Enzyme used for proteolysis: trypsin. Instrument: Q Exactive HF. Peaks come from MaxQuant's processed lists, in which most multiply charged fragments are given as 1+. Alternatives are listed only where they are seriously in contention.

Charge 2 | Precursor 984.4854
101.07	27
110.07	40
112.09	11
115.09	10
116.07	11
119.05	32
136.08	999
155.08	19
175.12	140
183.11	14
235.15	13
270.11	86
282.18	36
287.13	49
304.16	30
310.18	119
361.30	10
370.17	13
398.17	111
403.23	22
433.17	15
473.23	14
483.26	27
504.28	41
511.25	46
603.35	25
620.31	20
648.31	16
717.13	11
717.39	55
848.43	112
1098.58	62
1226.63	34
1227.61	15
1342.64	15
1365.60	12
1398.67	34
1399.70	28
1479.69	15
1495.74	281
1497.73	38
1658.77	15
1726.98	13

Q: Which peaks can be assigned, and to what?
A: imm Y at 136.08; y13 at 1495.74; y1 at 175.12; b3 at 310.18; y7 at 848.43; internal-PGDQ at 398.17; internal-PGD at 270.11; y9 at 1098.58; y6 at 717.39; y2-NH3 at 287.13; internal-PGDQL at 511.25; y4 at 504.28; imm H at 110.07; a3 at 282.18; y12 at 1398.67; y10 at 1226.63; y2 at 304.16; imm Q at 101.07; y5 at 603.35; y3 at 403.23; internal-PG at 155.08; internal-PGDQLH at 648.31; internal-YPGD at 433.17; y14 at 1658.77; b4 at 473.23; a2 at 183.11; imm R-NH3 at 112.09

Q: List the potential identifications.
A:
1) (-17.03)-QVVYPGDQLHMNVTVER: confident

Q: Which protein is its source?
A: 3-hydroxyacyl-[acyl-carrier-protein] dehydratase FabZ (fabZ, Q0KA27), residues 101 to 117.